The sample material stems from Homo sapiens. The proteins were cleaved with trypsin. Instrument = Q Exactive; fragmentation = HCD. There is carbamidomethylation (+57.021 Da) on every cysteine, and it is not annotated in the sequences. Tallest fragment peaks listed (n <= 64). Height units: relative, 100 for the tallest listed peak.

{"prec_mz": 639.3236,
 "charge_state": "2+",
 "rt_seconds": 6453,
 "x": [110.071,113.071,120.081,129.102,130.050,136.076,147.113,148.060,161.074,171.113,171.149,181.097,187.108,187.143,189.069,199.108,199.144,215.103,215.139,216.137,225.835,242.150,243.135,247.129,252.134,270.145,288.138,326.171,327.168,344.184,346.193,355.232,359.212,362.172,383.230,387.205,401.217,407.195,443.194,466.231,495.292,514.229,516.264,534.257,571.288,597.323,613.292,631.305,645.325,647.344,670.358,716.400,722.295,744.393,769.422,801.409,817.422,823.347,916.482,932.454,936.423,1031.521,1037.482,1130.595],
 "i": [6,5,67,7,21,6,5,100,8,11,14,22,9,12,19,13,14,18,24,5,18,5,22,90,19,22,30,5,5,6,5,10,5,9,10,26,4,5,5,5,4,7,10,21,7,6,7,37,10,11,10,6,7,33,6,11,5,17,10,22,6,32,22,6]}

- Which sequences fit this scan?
  VDFPTAIGMVVE (99%)

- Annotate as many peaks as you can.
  {"120.081": "imm F", "130.050": "y1-H2O", "148.060": "y1", "161.074": "int(GM-CO)", "171.113": "int(IG)", "171.149": "int(VV-CO)", "181.097": "int(PT-H2O)", "187.108": "a2", "189.069": "int(GM)", "199.108": "int(PT)", "199.144": "int(VV)", "215.103": "b2", "242.150": "int(AIG)", "247.129": "y2", "252.134": "int(PTA-H2O)", "270.145": "int(PTA)", "288.138": "int(GMV)", "346.193": "y3", "362.172": "b3", "383.230": "int(PTAI)", "387.205": "int(GMVV)", "534.257": "y5", "571.288": "int(PTAIGM)", "613.292": "b6-H2O", "631.305": "b6", "647.344": "y6", "716.400": "a7", "744.393": "b7", "801.409": "b8", "916.482": "y9", "932.454": "b9", "1031.521": "b10", "1130.595": "b11"}

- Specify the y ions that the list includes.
  y1, y2, y3, y5, y6 and y9.

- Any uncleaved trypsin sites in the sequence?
  No missed cleavages.

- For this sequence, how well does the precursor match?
  With a calculated m/z of 639.3259, the error comes to -3.7 ppm.